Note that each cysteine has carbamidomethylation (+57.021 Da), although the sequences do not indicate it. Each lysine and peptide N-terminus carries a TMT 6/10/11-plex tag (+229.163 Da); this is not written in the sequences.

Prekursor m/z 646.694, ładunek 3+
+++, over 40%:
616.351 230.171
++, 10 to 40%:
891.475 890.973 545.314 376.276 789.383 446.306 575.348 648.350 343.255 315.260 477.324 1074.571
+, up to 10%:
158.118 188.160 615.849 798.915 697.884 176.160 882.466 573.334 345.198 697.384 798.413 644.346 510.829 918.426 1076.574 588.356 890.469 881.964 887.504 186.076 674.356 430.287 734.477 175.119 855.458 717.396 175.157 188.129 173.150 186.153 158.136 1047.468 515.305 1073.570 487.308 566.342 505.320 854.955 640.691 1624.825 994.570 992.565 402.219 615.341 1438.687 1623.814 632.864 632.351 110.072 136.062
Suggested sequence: LSDEDEEGKTK
How sure: almost certain, 99%
Modifications: only the fixed ones | Molecular formula: C74[13C]12H143N16[15N]3O30 | Bonds covered: 9 of 10 | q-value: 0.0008 | Organism: Mus musculus | Residues whose order the peaks leave open: G8-K9
Marked peaks: whole tag 230.171; a1 315.260; b1 343.255; y1 376.276; b2 430.287; y4(2+) 446.306; y2 477.324; y5(2+) 510.829; b3 545.314; y6-H2O(2+) 566.342; y6(2+) 575.348; y7(2+) 632.864; prec-H2O(3+) 640.691; b4 674.356; y8(2+) 697.384; y8(2+) isotope 697.884; b5 789.383; y10(2+) 798.413; y10(2+) isotope 798.915; b6 918.426; b7 1047.468

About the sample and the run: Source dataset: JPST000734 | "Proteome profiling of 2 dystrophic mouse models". Species: Mus musculus. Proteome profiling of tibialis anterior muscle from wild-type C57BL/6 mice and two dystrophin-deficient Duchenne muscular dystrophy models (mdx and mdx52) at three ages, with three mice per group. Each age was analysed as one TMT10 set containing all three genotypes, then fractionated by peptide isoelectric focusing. Experimental condition: strain: C57BL/6 background; material: tibialis anterior muscle; health: mixed: healthy and Duchenne muscular dystrophy models; multiplexed genotypes: wild type, mdx, mdx52 (3 mice each); fraction: IEF fraction 33. Digestion enzyme: trypsin. Acquisition details: instrument Q Exactive, fragmentation HCD.